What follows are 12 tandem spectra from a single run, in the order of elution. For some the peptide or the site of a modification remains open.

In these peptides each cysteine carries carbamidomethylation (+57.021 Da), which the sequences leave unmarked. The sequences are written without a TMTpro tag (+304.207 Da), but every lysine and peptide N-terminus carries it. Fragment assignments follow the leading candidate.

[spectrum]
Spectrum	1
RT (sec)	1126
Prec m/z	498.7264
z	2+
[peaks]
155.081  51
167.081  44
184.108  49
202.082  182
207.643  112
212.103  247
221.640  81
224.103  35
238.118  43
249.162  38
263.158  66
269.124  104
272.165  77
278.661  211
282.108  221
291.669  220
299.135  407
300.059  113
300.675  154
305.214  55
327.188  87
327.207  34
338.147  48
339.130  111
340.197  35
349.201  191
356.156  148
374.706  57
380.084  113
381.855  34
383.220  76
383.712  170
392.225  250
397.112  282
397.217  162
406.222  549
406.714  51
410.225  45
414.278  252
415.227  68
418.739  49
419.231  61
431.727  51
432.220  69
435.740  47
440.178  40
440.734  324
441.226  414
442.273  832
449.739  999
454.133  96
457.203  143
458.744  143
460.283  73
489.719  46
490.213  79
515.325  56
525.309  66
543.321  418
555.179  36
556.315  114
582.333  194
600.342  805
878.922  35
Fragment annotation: none made
Interpretation: unidentified

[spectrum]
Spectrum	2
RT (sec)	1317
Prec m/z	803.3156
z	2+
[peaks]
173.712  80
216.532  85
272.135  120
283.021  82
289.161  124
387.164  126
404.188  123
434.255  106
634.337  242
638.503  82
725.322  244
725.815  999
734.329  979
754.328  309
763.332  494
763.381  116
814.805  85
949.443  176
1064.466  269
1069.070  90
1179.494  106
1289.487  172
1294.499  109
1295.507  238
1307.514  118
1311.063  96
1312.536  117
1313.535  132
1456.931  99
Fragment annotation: none made
Interpretation: unknown

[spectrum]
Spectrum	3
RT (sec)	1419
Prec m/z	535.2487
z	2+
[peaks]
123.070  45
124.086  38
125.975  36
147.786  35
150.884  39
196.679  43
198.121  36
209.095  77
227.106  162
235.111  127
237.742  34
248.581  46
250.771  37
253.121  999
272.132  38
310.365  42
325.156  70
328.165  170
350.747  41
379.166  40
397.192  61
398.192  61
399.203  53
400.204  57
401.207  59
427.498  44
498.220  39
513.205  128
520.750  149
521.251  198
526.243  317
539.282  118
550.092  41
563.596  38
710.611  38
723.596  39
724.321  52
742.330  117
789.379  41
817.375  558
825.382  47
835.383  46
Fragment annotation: none made
Interpretation: no peptide assigned

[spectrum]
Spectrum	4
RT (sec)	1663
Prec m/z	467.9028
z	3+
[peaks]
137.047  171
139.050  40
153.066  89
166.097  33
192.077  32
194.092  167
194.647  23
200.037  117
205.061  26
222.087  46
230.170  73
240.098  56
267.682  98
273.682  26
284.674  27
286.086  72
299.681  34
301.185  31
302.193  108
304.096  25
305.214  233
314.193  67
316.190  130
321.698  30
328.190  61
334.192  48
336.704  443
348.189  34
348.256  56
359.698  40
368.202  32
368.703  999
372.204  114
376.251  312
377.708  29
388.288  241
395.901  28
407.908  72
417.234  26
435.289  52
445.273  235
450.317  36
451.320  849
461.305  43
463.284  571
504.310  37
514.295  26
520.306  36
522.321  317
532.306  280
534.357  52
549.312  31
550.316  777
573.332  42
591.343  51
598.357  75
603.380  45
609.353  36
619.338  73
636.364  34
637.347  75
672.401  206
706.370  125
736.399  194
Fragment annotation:
* 451.320 = y(1) +K
* 598.357 = y(2) +M[+15.9949]
* 299.681 = y(2) 2+
* 376.251 = b(1) +A
* 463.284 = b(2) +S
* 550.316 = b(3) +S
* 637.347 = b(4) +S
* 534.357 = y(2)-CH4SO
* 267.682 = y(2)-CH4SO 2+
* 334.192 = y(3)-H3PO4 2+
* 377.708 = y(4)-H3PO4 2+
* 445.273 = b(2)-H2O
* 532.306 = b(3)-H2O
* 619.338 = b(4)-H2O
* 706.370 = b(5)-H3PO4
* 348.256 = a(1)
* 435.289 = a(2)
* 522.321 = a(3)
* 609.353 = a(4)
* 305.214 = tag ion
Interpretation: ASSSS[+79.9663]M[+15.9949]K
Estimated confidence: 0.98
Not ruled out: none

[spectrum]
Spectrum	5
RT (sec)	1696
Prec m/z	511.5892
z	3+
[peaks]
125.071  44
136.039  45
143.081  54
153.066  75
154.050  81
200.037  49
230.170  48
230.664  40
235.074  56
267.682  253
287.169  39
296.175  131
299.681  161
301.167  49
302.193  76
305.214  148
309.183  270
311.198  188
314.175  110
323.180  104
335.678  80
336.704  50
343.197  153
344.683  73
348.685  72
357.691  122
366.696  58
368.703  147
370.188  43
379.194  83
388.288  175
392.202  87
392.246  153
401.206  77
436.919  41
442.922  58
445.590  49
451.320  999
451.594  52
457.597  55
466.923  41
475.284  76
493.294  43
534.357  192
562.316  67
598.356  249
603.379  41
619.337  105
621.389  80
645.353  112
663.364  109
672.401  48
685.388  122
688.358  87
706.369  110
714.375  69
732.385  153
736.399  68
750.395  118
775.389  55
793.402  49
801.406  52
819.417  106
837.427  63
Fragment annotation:
* 451.320 = y(1) +K
* 598.356 = y(2) +M[+15.9949]
* 299.681 = y(2) 2+
* 685.388 = y(3) +S
* 343.197 = y(3) 2+
* 392.246 = b(1) +S
* 493.294 = b(2) +T
* 534.357 = y(2)-CH4SO
* 267.682 = y(2)-CH4SO 2+
* 621.389 = y(3)-CH4SO
* 311.198 = y(3)-CH4SO 2+
* 475.284 = b(2)-H2O
* 562.316 = b(3)-H3PO4
* 663.364 = b(4)-H3PO4
* 750.395 = b(5)-H3PO4
* 837.427 = b(6)-H3PO4
* 305.214 = tag ion
Interpretation: STS[+79.9663]TSSM[+15.9949]K
Estimated confidence: 0.65
Not ruled out: STSTS[+79.9663]SM[+15.9949]K, 0.15; STST[+79.9663]SSM[+15.9949]K, 0.10
Localization is not certain.

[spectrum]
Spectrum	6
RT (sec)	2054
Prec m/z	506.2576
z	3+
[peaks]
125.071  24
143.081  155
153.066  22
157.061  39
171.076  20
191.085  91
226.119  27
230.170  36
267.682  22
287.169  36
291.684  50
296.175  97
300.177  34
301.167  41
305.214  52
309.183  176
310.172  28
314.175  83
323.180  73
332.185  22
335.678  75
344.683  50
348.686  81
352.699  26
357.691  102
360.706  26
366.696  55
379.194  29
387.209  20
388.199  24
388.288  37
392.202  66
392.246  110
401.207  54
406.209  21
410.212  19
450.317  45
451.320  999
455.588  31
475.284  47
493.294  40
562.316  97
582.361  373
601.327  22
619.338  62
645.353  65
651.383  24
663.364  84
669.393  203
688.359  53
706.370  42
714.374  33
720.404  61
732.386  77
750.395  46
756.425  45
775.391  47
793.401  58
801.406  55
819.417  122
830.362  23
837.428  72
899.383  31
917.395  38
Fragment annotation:
* 451.320 = y(1) +K
* 582.361 = y(2) +M
* 291.684 = y(2) 2+
* 669.393 = y(3) +S
* 756.425 = y(4) +S
* 392.246 = b(1) +S
* 493.294 = b(2) +T
* 651.383 = y(3)-H2O
* 475.284 = b(2)-H2O
* 562.316 = b(3)-H3PO4
* 663.364 = b(4)-H3PO4
* 750.395 = b(5)-H3PO4
* 830.362 = b(5)-H2O
* 837.428 = b(6)-H3PO4
* 917.395 = b(6)-H2O
* 305.214 = tag ion
Interpretation: STS[+79.9663]TSSMK
Estimated confidence: 0.80
Not ruled out: STST[+79.9663]SSMK, 0.10; ST[+79.9663]STSSMK, 0.05
Localization is not certain.

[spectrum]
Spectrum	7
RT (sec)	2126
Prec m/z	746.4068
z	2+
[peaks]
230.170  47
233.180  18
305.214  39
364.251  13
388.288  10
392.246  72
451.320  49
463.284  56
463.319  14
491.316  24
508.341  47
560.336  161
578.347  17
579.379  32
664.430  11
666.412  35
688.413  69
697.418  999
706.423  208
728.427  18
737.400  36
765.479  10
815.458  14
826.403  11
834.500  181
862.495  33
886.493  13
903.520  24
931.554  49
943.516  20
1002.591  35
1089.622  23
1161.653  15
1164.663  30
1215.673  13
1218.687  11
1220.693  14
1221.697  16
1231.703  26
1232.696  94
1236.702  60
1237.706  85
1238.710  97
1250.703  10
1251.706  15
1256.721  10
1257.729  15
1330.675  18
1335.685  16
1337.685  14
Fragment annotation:
* 451.320 = y(1) +K
* 664.430 = y(4) +GGV
* 765.479 = y(5) +T
* 392.246 = b(1) +S
* 463.284 = b(2) +A
* 560.336 = b(3) +P
* 834.500 = y(6)-H3PO4
* 931.554 = y(7)-H3PO4
* 1002.591 = y(8)-H3PO4
* 943.516 = b(8)-H3PO4
* 364.251 = a(1)
* 697.418 = prec-H3PO4 2+
* 737.400 = prec-H2O 2+
* 305.214 = tag ion
Interpretation: SAPS[+79.9663]TGGVK
Estimated confidence: 0.60
Not ruled out: SAPS[+79.9663]TGVGK, 0.25
These differ by one swap of neighbours.

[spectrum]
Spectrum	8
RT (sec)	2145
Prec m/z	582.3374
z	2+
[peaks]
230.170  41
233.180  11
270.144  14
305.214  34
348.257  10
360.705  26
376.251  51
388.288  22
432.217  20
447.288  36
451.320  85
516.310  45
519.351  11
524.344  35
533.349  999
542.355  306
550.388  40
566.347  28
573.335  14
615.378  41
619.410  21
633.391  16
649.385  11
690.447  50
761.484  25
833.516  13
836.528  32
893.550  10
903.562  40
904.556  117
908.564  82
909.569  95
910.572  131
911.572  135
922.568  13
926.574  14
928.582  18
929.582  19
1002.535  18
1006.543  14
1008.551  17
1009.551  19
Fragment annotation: none made
Interpretation: none found

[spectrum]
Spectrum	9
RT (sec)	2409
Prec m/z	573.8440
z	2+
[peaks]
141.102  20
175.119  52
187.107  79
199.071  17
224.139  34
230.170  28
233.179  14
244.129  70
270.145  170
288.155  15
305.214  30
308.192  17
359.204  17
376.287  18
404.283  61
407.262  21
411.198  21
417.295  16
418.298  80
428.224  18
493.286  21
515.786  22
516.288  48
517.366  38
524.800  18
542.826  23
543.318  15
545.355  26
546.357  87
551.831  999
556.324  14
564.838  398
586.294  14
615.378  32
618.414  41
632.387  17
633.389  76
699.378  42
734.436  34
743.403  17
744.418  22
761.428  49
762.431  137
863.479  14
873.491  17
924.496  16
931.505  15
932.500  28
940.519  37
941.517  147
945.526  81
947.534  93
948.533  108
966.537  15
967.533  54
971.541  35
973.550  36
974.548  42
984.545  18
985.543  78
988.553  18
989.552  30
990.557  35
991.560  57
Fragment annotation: none made
Interpretation: unknown

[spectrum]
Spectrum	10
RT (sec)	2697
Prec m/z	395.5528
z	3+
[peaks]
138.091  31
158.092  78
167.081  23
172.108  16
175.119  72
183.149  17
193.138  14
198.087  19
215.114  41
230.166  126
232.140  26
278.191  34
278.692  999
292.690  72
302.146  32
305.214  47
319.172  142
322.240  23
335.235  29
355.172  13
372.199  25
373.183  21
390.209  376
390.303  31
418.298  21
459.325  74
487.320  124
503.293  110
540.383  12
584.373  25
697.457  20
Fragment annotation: none made
Interpretation: none found

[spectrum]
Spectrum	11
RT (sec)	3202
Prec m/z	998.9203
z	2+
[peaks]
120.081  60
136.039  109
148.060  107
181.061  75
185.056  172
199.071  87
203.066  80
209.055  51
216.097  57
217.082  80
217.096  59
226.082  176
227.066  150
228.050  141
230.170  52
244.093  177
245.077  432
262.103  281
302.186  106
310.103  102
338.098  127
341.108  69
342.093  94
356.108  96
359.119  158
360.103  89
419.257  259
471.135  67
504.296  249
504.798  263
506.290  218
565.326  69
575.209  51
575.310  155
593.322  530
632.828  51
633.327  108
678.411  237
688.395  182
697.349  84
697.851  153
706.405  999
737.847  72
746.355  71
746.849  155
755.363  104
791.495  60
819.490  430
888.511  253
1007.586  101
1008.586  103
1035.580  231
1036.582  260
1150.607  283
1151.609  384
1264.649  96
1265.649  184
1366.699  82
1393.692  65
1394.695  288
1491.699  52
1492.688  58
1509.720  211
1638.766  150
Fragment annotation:
* 148.060 = y(1) +E
* 262.103 = y(2) +N
* 419.257 = b(1) +N
* 506.290 = b(2) +S
* 593.322 = b(3) +S
* 706.405 = b(4) +L
* 819.490 = b(5) +L
* 244.093 = y(2)-H2O
* 245.077 = y(2)-NH3
* 575.310 = b(3)-H2O
* 688.395 = b(4)-H2O
* 888.511 = b(6)-H3PO4
* 1035.580 = b(7)-H3PO4
* 1150.607 = b(8)-H3PO4
* 1264.649 = b(9)-H3PO4
* 1393.692 = b(10)-H3PO4
* 565.326 = a(3)
* 678.411 = a(4)
* 791.495 = a(5)
* 341.108 = int(DNE-H2O)
* 359.119 = int(DNE)
* 120.081 = Imm-F
* 1036.582 = b(7)-H3PO4 iso1
* 1151.609 = b(8)-H3PO4 iso1
Interpretation: NSSLLS[+79.9663]FDNEDENE
Estimated confidence: 0.95
Not ruled out: none

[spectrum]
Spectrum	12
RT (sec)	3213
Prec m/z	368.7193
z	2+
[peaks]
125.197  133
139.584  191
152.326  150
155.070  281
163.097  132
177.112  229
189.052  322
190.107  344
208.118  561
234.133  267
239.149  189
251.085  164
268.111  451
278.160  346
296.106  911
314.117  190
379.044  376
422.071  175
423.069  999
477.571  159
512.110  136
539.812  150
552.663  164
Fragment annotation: none made
Interpretation: none found

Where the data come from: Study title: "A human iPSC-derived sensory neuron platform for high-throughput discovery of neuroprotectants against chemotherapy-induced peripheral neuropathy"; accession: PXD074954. organism=Homo sapiens. Experimental condition: run type: fraction series; extract: Fe-NTA phosphopeptide enrichment; fraction: 22. Digestion of the proteins employed trypsin. MS2 spectra: HCD, acquired on Orbitrap Ascend.